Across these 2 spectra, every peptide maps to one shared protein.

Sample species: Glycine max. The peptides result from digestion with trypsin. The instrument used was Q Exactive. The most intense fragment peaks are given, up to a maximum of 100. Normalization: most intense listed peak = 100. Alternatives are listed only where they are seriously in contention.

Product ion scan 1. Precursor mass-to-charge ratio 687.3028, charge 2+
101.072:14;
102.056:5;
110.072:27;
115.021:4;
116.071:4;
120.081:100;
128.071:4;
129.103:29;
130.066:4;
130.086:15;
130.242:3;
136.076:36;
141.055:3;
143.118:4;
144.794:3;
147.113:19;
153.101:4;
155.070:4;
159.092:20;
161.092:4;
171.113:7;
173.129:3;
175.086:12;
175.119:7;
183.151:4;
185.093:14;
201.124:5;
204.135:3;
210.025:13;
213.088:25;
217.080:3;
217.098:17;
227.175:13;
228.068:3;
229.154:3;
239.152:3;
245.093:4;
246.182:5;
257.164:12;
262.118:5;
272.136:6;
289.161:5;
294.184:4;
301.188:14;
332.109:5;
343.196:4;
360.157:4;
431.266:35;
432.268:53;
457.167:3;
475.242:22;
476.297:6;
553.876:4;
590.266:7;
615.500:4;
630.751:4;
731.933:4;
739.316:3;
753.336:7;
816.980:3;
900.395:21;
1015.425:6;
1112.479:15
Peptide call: FNPDFYDWNR (0.99)
Annotation: 120.081: Imm-F | 136.076: Imm-Y | 475.242: y3 | 900.395: y6 | 159.092: Imm-W | 1112.479: y8 | 590.266: y4 | 175.119: y1 | 753.336: y5 | 272.136: y2-NH3 | 1015.425: y7 | 262.118: b2 | 289.161: y2 | 360.157: int. PDF | 245.093: b2-NH3 | 457.167: b4-NH3

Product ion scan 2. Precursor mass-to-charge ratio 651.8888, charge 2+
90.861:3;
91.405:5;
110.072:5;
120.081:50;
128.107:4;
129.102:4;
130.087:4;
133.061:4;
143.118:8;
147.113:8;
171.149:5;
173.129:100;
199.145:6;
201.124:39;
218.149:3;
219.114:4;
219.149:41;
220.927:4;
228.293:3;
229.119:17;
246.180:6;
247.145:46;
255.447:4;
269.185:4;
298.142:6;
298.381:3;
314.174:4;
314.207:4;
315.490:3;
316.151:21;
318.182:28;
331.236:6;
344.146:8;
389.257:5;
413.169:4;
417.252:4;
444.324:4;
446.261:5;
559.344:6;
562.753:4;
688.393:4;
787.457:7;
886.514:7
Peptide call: VFAVVVEDLLAK (0.99)
Annotation: 120.081: Imm-F | 247.145: b2 | 219.149: a2 | 201.124: y2-NH3 | 318.182: b3 | 229.119: int. VE | 147.113: y1 | 344.146: int. VED | 787.457: y7 | 886.514: y8 | 331.236: y3 | 199.145: int. VV | 559.344: y5 | 171.149: int. VV-CO | 389.257: a4 | 688.393: y6 | 417.252: b4 | 129.102: y1-H2O | 130.087: y1-NH3 | 219.114: int. FA | 314.207: y3-NH3 | 444.324: y4 | 218.149: y2

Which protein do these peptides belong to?
Pectin acetylesterase (LOC100781246, I1MMH5).

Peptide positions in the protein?
FNPDFYDWNR (124-133), VFAVVVEDLLAK (164-175).

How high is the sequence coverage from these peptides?
Coverage by residue: 22 of 414 (5%).